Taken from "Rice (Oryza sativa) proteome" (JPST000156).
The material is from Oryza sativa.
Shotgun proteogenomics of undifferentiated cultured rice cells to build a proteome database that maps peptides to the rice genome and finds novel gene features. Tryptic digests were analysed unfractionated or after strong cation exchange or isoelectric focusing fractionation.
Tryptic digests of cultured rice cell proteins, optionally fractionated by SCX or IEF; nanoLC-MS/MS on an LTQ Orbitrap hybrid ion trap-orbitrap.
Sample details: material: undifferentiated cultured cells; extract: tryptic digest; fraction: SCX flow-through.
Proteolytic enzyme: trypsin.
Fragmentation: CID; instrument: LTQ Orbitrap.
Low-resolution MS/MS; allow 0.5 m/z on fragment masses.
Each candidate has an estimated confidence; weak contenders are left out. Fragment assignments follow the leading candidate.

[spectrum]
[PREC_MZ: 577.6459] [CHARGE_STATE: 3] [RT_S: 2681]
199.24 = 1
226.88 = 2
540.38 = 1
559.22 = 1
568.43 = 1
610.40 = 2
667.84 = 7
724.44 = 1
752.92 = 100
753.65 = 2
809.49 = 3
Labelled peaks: 667.84 (y11++), 752.92 (y13++ +GI), 809.49 (y14++ +I), 226.88 (b2 +II)
Match: IIGIDLNANRFEEAR [90%]
Mods: none
Molecular formula: C75H123N23O24
Explained intensity: 92%
Order not shown by the fragments: G3-I4, D5-R15